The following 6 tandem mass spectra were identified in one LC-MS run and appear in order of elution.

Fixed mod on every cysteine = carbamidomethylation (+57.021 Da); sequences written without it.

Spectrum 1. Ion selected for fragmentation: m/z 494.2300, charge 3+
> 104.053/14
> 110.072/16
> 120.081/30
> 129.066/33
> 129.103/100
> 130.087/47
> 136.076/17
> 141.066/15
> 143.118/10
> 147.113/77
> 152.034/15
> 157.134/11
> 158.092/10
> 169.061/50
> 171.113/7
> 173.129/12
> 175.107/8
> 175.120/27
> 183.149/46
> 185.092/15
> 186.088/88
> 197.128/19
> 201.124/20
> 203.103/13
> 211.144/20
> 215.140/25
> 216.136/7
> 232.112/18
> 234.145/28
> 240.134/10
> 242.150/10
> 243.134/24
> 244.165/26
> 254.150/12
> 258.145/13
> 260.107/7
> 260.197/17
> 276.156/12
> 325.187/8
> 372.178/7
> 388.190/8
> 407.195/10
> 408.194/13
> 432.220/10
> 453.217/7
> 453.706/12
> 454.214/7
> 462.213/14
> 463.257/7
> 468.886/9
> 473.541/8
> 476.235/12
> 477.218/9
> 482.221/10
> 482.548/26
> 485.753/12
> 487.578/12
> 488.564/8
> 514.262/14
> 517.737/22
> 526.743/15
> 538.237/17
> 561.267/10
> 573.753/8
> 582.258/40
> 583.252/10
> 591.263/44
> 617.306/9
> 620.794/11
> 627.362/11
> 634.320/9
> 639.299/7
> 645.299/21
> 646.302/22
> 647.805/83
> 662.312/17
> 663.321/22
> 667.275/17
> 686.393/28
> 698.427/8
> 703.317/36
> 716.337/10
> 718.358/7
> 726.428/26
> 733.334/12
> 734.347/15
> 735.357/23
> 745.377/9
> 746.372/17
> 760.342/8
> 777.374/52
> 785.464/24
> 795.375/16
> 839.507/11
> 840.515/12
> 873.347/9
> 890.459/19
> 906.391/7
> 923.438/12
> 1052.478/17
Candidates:
- GQIEEQKEMMEK at M+1 (confidence 0.90)
Bond coverage: 10 of 11 | Order not fixed by the main ion series: G1-Q2
Annotated peaks: {"147.113": "y(1)", "276.156": "y(2)", "407.195": "y(3)", "538.237": "y(4)", "667.275": "y(5)", "795.375": "y(6)", "923.438": "y(7)", "1052.478": "y(8)", "526.743": "y(8)++", "591.263": "y(9)++", "647.805": "y(10)++", "186.088": "b(2)", "129.103": "y(1)-H2O", "130.087": "y(1)-NH3", "258.145": "y(2)-H2O", "453.217": "y(7)-H2O++", "453.706": "y(7)-NH3++", "517.737": "y(8)-H2O++", "582.258": "y(9)-H2O++", "703.317": "y(11)-NH3++", "169.061": "b(2)-NH3", "158.092": "a(2)", "372.178": "internal-IEE", "104.053": "M immonium"}

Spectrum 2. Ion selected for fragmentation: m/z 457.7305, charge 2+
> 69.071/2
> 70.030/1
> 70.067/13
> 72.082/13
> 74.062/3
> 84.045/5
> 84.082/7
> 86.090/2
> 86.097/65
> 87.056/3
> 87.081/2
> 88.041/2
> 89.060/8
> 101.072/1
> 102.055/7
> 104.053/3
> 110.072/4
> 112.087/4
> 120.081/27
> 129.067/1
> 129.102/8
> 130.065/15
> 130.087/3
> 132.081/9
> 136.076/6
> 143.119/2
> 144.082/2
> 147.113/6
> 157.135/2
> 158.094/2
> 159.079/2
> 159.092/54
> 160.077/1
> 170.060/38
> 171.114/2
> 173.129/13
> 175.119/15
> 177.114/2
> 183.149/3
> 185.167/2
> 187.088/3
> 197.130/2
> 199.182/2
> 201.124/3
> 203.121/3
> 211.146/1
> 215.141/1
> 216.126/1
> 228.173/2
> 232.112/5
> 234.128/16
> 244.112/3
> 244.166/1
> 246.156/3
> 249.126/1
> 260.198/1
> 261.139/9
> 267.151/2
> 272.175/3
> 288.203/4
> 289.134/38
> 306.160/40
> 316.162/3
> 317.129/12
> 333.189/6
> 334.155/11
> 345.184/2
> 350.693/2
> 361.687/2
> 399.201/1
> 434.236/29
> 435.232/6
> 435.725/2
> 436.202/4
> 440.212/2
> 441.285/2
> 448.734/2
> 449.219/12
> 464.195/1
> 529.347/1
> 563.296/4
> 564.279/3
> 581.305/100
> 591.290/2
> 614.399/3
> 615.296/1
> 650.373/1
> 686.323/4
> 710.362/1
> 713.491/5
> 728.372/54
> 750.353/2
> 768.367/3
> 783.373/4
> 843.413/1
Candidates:
- WFFTSAR (confidence 0.99)
Bond coverage: 6 of 6 | Order not fixed by the main ion series: none
Annotated peaks: {"175.119": "y(1)", "246.156": "y(2)", "333.189": "y(3)", "434.236": "y(4)", "581.305": "y(5)", "728.372": "y(6)", "334.155": "b(2)", "158.094": "y(1)-NH3", "316.162": "y(3)-NH3", "563.296": "y(5)-H2O", "564.279": "y(5)-NH3", "710.362": "y(6)-H2O", "306.160": "a(2)", "449.219": "p-NH3++", "249.126": "internal-FT", "112.087": "R-NH3 immonium", "120.081": "F immonium", "159.092": "W immonium"}

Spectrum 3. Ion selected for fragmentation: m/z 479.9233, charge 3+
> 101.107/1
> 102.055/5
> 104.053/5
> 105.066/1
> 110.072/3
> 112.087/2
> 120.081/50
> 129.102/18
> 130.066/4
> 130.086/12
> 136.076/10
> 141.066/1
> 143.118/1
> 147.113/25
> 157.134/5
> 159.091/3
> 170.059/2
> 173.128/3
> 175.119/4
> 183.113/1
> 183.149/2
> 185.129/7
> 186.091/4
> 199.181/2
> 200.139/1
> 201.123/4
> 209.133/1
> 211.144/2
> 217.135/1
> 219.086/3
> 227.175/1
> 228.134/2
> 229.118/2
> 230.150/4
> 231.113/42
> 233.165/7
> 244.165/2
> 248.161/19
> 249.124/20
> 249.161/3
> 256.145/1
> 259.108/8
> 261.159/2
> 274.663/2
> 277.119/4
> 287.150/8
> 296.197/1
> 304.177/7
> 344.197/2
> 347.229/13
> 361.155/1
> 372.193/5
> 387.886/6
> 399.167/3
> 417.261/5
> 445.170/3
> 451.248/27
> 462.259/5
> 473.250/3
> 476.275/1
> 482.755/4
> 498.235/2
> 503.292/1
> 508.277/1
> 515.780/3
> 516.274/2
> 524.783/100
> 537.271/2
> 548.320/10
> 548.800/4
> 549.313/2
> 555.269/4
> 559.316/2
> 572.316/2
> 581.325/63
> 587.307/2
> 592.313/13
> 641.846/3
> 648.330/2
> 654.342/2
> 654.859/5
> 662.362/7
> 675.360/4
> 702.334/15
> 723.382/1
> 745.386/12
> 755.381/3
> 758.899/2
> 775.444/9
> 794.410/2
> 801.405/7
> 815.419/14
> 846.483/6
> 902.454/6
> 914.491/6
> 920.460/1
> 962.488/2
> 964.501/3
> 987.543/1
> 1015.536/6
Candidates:
- Q[Deamidated]FLFRPWDVTK (confidence 0.99)
Bond coverage: 10 of 10 | Order not fixed by the main ion series: none
Annotated peaks: {"147.113": "y(1)", "248.161": "y(2)", "347.229": "y(3)", "462.259": "y(4)", "648.330": "y(5)", "745.386": "y(6)", "451.248": "y(7)++", "524.783": "y(8)++", "581.325": "y(9)++", "387.886": "y(9)+++", "654.859": "y(10)++", "277.119": "b(2)", "537.271": "b(4)", "129.102": "y(1)-H2O", "130.086": "y(1)-NH3", "230.150": "y(2)-H2O", "515.780": "y(8)-H2O++", "516.274": "y(8)-NH3++", "572.316": "y(9)-H2O++", "259.108": "b(2)-H2O", "372.193": "b(3)-H2O", "675.360": "b(5)-H2O", "102.055": "a(1)", "249.124": "a(2)", "173.128": "internal-VT-CO", "183.113": "internal-VT-H2O", "201.123": "internal-VT", "233.165": "internal-FL-CO", "261.159": "internal-FL", "304.177": "internal-FR", "399.167": "internal-PWD", "417.261": "internal-LFR", "498.235": "internal-PWDV", "555.269": "internal-RPWD", "587.307": "internal-FRPW", "101.107": "K immonium", "112.087": "R-NH3 immonium", "120.081": "F immonium", "159.091": "W immonium"}

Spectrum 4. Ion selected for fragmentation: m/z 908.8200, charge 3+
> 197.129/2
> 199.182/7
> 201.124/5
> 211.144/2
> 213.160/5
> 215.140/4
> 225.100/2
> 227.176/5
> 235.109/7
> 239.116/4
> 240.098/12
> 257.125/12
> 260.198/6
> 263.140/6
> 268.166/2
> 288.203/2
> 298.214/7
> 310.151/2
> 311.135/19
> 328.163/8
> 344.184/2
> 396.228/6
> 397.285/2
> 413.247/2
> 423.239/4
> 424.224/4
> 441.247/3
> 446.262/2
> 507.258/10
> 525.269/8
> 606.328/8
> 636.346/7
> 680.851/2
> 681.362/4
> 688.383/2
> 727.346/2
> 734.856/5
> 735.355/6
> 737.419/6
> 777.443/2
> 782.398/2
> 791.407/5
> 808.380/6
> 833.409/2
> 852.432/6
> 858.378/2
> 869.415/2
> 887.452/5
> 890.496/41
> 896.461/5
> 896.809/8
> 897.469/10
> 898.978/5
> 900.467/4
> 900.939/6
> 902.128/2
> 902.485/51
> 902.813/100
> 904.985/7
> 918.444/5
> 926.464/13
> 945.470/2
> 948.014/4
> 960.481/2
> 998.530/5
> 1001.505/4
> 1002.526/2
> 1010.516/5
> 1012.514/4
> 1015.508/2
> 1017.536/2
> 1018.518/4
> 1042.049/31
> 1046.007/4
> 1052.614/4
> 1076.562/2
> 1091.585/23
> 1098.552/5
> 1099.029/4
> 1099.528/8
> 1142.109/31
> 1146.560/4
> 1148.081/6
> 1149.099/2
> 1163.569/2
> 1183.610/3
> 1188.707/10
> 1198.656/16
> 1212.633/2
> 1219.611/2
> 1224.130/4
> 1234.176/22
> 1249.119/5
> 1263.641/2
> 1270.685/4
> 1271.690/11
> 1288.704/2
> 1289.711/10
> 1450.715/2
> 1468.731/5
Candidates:
- QQALTVSTDPEHRFELALQLGELK at M+1 (confidence 0.90)
Bond coverage: 11 of 23 | Order not fixed by the main ion series: P10-E11, H12-L20, G21-E22, L23-K24
Annotated peaks: {"260.198": "y(2)", "446.262": "y(4)", "777.443": "y(13)++", "890.496": "y(15)++", "948.014": "y(16)++", "998.530": "y(17)++", "1042.049": "y(18)++", "1091.585": "y(19)++", "1142.109": "y(20)++", "1198.656": "y(21)++", "1234.176": "y(22)++", "257.125": "b(2)", "328.163": "b(3)", "441.247": "b(4)", "239.116": "b(2)-H2O", "240.098": "b(2)-NH3", "310.151": "b(3)-H2O", "311.135": "b(3)-NH3", "423.239": "b(4)-H2O", "424.224": "b(4)-NH3", "525.269": "b(5)-NH3", "926.464": "b(9)-H2O", "918.444": "b(16)-NH3++", "1010.516": "b(18)-NH3++", "1224.130": "b(22)-NH3++", "902.485": "p-H2O+++", "902.813": "p-NH3+++", "197.129": "internal-LT-H2O", "201.124": "internal-TV", "215.140": "internal-LT", "298.214": "internal-LAL"}

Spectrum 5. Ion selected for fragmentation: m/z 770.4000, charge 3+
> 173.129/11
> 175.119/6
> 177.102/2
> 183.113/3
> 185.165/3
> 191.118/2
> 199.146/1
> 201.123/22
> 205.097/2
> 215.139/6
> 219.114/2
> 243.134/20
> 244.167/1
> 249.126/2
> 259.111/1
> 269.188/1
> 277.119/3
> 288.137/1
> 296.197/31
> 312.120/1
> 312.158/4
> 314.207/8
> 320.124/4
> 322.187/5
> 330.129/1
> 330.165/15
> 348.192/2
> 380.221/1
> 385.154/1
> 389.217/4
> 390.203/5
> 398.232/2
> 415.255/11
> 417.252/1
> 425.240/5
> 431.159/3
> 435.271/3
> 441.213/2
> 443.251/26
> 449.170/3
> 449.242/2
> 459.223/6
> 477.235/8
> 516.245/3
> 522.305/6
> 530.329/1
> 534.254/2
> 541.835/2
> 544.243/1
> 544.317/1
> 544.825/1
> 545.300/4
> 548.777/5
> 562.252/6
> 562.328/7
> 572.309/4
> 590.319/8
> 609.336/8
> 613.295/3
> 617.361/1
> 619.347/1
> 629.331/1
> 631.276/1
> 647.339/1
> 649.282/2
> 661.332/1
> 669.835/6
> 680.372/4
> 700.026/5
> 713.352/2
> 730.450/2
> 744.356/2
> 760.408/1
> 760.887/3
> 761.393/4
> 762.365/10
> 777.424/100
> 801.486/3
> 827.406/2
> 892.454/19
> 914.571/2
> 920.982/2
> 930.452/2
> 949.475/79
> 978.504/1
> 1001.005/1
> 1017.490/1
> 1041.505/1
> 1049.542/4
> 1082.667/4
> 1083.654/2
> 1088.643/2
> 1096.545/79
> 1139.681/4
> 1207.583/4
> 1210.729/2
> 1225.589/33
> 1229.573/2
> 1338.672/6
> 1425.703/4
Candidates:
- [Acetyl]-FPVCPKLSLEFGDPASSLFR (confidence 0.98)
Bond coverage: 13 of 19 | Order not fixed by the main ion series: F1-L7
Annotated peaks: {"175.119": "y(1)", "322.187": "y(2)", "435.271": "y(3)", "522.305": "y(4)", "609.336": "y(5)", "680.372": "y(6)", "777.424": "y(7)", "389.217": "y(7)++", "892.454": "y(8)", "949.475": "y(9)", "1096.545": "y(10)", "548.777": "y(10)++", "1225.589": "y(11)", "613.295": "y(11)++", "1338.672": "y(12)", "669.835": "y(12)++", "1425.703": "y(13)", "713.352": "y(13)++", "760.408": "y(7)-NH3", "1207.583": "y(11)-H2O", "661.332": "y(12)-NH3++", "760.887": "y(14)-H2O++", "173.129": "internal-LS-CO", "177.102": "internal-FG-CO", "183.113": "internal-LS-H2O", "201.123": "internal-LS", "205.097": "internal-FG", "215.139": "internal-LE-CO", "243.134": "internal-LE", "249.126": "internal-EF-CO", "277.119": "internal-EF", "296.197": "internal-LSL-H2O", "312.158": "internal-SLE-H2O", "314.207": "internal-LSL", "320.124": "internal-FGD", "330.165": "internal-SLE", "348.192": "internal-SLF", "390.203": "internal-LEF", "443.251": "internal-LSLE", "449.170": "internal-EFGD", "477.235": "internal-SLEF", "761.393": "y(14)-H2O++ 13C"}

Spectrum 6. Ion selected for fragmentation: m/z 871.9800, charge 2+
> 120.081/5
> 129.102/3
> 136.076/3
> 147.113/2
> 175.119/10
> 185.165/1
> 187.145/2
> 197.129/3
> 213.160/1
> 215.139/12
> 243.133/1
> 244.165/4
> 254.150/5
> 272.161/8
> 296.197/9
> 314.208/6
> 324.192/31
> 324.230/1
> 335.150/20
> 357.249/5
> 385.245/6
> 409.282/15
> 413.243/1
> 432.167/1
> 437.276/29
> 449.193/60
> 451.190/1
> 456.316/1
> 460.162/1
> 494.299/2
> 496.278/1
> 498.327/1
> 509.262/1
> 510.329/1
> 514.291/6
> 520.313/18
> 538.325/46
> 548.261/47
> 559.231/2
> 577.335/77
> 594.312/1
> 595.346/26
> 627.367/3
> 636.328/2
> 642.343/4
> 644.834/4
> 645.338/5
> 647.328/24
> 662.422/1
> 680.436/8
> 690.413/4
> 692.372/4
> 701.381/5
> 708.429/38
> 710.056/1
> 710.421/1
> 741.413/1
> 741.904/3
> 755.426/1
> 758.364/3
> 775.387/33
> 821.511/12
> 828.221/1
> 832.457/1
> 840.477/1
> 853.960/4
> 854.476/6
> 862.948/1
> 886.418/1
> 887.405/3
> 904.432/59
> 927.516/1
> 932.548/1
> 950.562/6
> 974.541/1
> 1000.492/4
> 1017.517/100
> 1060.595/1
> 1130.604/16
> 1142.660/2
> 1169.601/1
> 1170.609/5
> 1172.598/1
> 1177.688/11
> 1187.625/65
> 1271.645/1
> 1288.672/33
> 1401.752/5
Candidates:
- Q[Deamidated]IVLTGILEQVVNCR (confidence 0.99)
Bond coverage: 13 of 14 | Order not fixed by the main ion series: Q1-I2
Annotated peaks: {"175.119": "y(1)", "335.150": "y(2)", "449.193": "y(3)", "548.261": "y(4)", "647.328": "y(5)", "775.387": "y(6)", "904.432": "y(7)", "1017.517": "y(8)", "509.262": "y(8)++", "1130.604": "y(9)", "1187.625": "y(10)", "594.312": "y(10)++", "1288.672": "y(11)", "644.834": "y(11)++", "1401.752": "y(12)", "701.381": "y(12)++", "243.133": "b(2)", "432.167": "y(3)-NH3", "758.364": "y(6)-NH3", "886.418": "y(7)-H2O", "887.405": "y(7)-NH3", "1000.492": "y(8)-NH3", "1169.601": "y(10)-H2O", "1271.645": "y(11)-NH3", "636.328": "y(11)-NH3++", "692.372": "y(12)-H2O++", "741.904": "y(13)-H2O++", "324.192": "b(3)-H2O", "437.276": "b(4)-H2O", "538.325": "b(5)-H2O", "595.346": "b(6)-H2O", "708.429": "b(7)-H2O", "821.511": "b(8)-H2O", "950.562": "b(9)-H2O", "1177.688": "b(11)-H2O", "215.139": "a(2)", "314.208": "a(3)", "185.165": "internal-IV-CO", "213.160": "internal-IV", "254.150": "internal-LTG-H2O", "272.161": "internal-LTG", "385.245": "internal-LTGI", "413.243": "internal-GILE", "645.338": "y(11)++ 13C"}

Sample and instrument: The sample was sourced from Homo sapiens. Sample details: material: glioblastoma cell line cells. The technique used to fragment the peptides was HCD.